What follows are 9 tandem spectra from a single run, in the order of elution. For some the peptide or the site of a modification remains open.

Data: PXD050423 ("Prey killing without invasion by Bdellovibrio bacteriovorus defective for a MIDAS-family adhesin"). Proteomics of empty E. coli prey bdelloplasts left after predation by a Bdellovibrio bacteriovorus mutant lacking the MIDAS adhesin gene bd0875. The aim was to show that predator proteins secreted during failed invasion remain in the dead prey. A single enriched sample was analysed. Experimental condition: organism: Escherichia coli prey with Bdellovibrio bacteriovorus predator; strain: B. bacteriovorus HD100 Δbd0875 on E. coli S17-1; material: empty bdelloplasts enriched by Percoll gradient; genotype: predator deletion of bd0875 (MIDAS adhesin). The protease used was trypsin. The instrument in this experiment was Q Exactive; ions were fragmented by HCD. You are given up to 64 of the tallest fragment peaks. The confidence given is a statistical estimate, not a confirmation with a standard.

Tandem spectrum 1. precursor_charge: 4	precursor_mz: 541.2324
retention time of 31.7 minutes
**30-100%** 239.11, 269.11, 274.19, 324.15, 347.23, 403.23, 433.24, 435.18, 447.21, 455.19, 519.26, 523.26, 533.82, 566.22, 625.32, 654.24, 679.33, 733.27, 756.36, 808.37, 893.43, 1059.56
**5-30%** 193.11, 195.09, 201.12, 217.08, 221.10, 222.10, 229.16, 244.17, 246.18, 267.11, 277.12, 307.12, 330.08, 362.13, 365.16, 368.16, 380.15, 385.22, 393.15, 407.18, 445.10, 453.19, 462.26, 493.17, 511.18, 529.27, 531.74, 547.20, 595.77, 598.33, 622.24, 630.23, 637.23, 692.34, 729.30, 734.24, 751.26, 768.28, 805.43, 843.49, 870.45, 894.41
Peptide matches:
#1 GNTHEDNWEWHMYDTVK | 0.99
PTMs: none | Neutral mass: 2160.900 Da | Specificity: one end was not made by the enzyme | Order not fixed by the main ion series: G1-D6, W8-W10, V16-K17
Annotated peaks:
  756.36 y_6
  625.32 y_5
  447.21 y_7++
  435.18 int EWH-H2O
  893.43 y_7
  347.23 y_3
  654.24 b_6
  455.19 int WHM
  229.16 y_2-NH3
  547.20 int HMYD
  453.19 int EWH
  246.18 y_2
  462.26 y_4
  751.26 b_7-NH3
  368.16 int THE
  362.13 int YDT-H2O
  531.74 y_8-NH3++
  637.23 b_6-NH3
  511.18 int MYDT
  380.15 int YDT
  393.15 b_4-NH3
  768.28 b_7
  595.77 y_9-H2O++

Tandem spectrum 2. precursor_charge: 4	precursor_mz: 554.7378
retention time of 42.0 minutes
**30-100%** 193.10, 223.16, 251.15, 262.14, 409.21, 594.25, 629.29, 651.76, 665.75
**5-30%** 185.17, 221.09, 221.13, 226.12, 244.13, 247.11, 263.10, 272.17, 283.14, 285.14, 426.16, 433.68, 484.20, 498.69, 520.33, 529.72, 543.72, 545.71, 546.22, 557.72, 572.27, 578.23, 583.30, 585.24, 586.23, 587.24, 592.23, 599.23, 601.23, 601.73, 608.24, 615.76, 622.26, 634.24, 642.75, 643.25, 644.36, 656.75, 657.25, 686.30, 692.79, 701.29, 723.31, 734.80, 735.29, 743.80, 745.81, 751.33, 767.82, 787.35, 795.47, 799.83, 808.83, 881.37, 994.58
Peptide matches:
#1 DGYTFVSHQQEVGTGYFDK with a calcium ion in place of two protons (+37.947 Da) (unlocalised) | 0.40
Neutral mass: 2214.922 Da
Annotated peaks:
  409.21 y_3
  262.14 y_2
  629.29 y_5
  665.75 b_11++
  601.73 b_10++ isotope
  601.23 b_10++
  572.27 y_4
  592.23 b_10-H2O++
  244.13 y_2-H2O
  735.29 b_13-NH3++
  743.80 b_13++
  734.80 b_13-H2O++
  657.25 b_11-NH3++
  656.75 b_11-H2O++

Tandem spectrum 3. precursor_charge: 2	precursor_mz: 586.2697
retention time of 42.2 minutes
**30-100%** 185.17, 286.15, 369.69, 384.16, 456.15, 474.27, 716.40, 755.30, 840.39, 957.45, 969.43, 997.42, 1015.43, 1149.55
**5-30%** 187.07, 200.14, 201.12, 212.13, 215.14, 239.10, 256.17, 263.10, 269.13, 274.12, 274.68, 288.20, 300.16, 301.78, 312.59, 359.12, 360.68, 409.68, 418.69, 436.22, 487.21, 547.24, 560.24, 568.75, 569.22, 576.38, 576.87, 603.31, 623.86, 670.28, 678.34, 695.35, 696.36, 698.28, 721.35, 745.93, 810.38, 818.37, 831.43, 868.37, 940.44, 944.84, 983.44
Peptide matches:
#1 GNFDLEGLER, carrying a sodium ion in place of a proton (+21.982 Da) at an undetermined site | 0.90
Neutral mass: 1170.525 Da
Annotated peaks:
  969.43 a_9
  456.15 b_4
  474.27 y_4
  716.40 y_6
  840.39 a_8
  997.42 b_9
  286.15 y_2-H2O
  755.30 b_7
  670.28 a_6
  603.31 y_5
  698.28 b_6
  868.37 b_8
  418.69 y_7-NH3++
  983.44 y_8-NH3
  300.16 int LEG

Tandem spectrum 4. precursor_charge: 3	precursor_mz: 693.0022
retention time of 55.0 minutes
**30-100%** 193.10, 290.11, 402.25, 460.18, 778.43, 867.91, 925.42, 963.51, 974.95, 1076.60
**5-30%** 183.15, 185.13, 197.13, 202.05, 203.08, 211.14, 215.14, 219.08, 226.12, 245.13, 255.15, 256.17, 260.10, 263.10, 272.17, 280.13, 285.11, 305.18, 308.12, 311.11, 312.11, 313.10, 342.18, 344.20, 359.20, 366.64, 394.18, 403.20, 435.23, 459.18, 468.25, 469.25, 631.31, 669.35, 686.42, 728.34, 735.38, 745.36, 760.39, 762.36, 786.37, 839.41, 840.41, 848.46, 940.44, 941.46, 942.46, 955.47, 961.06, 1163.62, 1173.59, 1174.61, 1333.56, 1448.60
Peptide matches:
#1 KVDYSTFLQEVNNDQVR and a sodium ion in place of a proton (+21.982 Da), position not fixed by the fragments | 0.35
Neutral mass: 2075.985 Da
Annotated peaks:
  925.42 y_15++
  867.91 y_14++
  974.95 y_16++
  402.25 y_3
  786.37 y_13++
  745.36 y_6
  728.34 y_6-NH3
  631.31 y_5
  211.14 b_2-NH3

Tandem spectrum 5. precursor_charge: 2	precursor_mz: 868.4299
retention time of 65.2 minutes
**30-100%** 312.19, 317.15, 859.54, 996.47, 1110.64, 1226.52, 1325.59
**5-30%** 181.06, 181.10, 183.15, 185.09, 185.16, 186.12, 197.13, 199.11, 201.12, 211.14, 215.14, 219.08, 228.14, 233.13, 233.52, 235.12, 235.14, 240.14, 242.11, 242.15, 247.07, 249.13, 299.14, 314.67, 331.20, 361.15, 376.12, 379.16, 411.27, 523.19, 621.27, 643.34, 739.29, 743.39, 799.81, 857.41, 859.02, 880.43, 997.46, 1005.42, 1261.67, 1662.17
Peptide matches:
#1 TPIVVN[Deamidated]DC[Carbamidomethyl]PGFFVNR | 0.65
#2 TPIVVNDC[Carbamidomethyl]PGFFVN[Deamidated]R | 0.10
The fragments leave the site open.
Neutral mass: 1734.845 Da
Annotated peaks (top candidate):
  996.47 y_8
  1325.59 y_11
  312.19 b_3
  1226.52 y_10
  199.11 b_2
  997.46 b_9
  411.27 b_4
  181.10 b_2-H2O

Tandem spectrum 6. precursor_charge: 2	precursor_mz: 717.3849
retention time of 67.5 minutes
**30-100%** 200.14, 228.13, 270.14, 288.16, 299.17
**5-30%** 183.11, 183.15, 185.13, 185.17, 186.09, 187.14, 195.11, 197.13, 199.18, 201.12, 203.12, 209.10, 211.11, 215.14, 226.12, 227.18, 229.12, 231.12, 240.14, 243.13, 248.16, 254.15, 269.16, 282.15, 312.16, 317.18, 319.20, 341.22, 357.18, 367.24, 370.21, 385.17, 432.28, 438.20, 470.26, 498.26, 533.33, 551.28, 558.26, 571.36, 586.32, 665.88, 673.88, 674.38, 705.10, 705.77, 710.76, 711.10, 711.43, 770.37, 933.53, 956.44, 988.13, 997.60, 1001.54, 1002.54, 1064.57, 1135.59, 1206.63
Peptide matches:
#1 NIAAMSEALTLATK | 0.99
PTMs: none | Neutral mass: 1432.755 Da | Specificity: one end was not made by the enzyme | Order not fixed by the main ion series: N1-I2, S6-L9, T13-K14
Annotated peaks:
  200.14 a_2
  228.13 b_2
  299.17 b_3
  1206.63 y_12
  933.53 y_9
  370.21 b_4
  533.33 y_5
  319.20 y_3
  1135.59 y_11
  211.11 b_2-NH3
  432.28 y_4
  1064.57 y_10
  248.16 y_2
  282.15 b_3-NH3

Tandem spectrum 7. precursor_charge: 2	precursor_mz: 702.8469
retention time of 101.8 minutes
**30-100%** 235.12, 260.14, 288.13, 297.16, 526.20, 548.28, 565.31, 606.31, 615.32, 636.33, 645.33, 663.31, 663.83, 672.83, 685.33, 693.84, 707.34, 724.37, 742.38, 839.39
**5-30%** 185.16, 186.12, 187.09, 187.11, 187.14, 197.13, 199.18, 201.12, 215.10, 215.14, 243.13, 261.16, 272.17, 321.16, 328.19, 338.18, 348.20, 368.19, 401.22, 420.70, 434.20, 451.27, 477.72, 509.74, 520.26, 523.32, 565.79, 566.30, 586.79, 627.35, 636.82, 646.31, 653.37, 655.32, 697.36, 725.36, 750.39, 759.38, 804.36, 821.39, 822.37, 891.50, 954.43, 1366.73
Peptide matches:
#1 DVLLFVDNIYR with a calcium ion in place of two protons (+37.947 Da); the site is not settled | 0.90
Neutral mass: 1403.679 Da
Annotated peaks:
  565.31 y_4
  548.28 y_4-NH3
  645.33 y_10++
  636.33 y_10-H2O++
  693.84 p-H2O++
  822.37 b_7-H2O
  338.18 y_2
  321.16 y_2-NH3
  954.43 b_8
  187.11 a_2
  328.19 b_3
  215.10 b_2
  586.79 y_9-H2O++
  636.82 y_10-NH3++
  451.27 y_3

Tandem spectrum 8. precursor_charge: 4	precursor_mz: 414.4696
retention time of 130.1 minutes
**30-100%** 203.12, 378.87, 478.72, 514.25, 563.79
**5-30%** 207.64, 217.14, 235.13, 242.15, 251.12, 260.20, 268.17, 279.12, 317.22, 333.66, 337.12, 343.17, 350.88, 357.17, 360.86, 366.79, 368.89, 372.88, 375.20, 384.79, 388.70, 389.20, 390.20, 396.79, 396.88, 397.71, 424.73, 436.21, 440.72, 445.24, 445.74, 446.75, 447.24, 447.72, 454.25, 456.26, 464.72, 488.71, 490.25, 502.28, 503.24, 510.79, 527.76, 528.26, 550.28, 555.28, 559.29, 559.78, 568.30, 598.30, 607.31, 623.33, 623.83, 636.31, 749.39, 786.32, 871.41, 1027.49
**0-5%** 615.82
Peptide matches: no reliable match
Neutral mass: 1653.849 Da

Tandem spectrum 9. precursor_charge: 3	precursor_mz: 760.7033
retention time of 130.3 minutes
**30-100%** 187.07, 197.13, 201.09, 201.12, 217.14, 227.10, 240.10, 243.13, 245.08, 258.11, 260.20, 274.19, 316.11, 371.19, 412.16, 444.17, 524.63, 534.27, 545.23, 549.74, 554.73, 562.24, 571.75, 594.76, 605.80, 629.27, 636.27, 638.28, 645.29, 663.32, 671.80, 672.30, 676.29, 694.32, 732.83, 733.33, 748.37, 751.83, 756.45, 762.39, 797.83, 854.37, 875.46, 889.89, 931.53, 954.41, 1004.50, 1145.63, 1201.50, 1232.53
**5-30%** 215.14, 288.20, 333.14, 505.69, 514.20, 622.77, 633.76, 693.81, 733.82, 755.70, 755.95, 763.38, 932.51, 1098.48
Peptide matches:
#1 ADEQILDIGDASAQELAEILK, carrying a calcium ion in place of two protons (+37.947 Da) at an undetermined site | 0.30
Neutral mass: 2279.088 Da
Annotated peaks:
  663.32 y_12++
  187.07 b_2
  260.20 y_2
  444.17 b_4
  316.11 b_3
  748.37 y_14++